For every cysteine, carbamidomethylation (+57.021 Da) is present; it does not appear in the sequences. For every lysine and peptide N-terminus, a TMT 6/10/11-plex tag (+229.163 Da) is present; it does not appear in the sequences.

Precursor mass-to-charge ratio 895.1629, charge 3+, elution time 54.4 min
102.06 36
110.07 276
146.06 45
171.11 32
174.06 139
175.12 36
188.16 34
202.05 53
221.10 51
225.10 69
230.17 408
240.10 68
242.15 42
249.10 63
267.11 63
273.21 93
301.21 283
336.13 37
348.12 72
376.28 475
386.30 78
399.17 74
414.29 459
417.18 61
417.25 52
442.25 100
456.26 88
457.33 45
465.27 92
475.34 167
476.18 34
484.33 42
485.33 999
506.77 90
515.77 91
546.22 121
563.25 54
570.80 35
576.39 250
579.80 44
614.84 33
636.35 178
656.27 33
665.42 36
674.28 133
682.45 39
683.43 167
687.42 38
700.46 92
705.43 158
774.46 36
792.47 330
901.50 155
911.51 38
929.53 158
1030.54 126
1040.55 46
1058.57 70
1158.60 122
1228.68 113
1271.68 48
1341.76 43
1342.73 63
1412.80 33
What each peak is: imm. E at 102.06 | imm. H at 110.07 | internal-LG at 171.11 | internal-HS at 225.10 | whole tag at 230.17 | internal-QL at 242.15 | internal-EH-18 at 249.10 | internal-EH at 267.11 | a1 at 273.21 | b1 at 301.21 | internal-W[Dioxidation]E at 348.12 | y1 at 376.28 | a2 at 386.30 | internal-PTW[Dioxidation]-18 at 399.17 | b2 at 414.29 | internal-PTW[Dioxidation] at 417.18 | y6-18(2+) at 456.26 | a3 at 457.33 | y6(2+) at 465.27 | y2 at 475.34 | internal-W[Dioxidation]EQ at 476.18 | b3 at 485.33 | internal-PTW[Dioxidation]E at 546.22 | y3 at 576.39 | y9(2+) at 614.84 | b5-18 at 665.42 | internal-PTW[Dioxidation]EQ at 674.28 | b5 at 683.43 | y4-18 at 687.42 | y4 at 705.43 | y5-18 at 774.46 | y5 at 792.47 | b6 at 901.50 | y6-18 at 911.51 | y6 at 929.53 | b7 at 1030.54 | y7-18 at 1040.55 | y7 at 1058.57 | b8 at 1158.60 | y9 at 1228.68 | b9 at 1271.68 | y10 at 1341.76 | b10 at 1342.73 | y11 at 1412.80
Rank 1: ALAPTW[Dioxidation]EQLALGLEHSETVK [fairly high]
Elemental formula: C115[13C]8H197N27[15N]2O37 | Monoisotopic mass: 2682.4634 Da | Mass error: +1.3 ppm | Share of listed intensity explained: 83% | Bond coverage: 17 of 19 | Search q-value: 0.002 | Neutral mass: 2682.467 Da

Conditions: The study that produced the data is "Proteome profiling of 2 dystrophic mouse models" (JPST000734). Sample from Mus musculus. The sample: strain: C57BL/6 background; material: tibialis anterior muscle; health: mixed: healthy and Duchenne muscular dystrophy models; time: 16 weeks of age; multiplexed genotypes: wild type, mdx, mdx52 (3 mice each); fraction: IEF fraction 67. Proteins were digested with trypsin. Fragmentation was carried out by HCD, with Q Exactive as the instrument.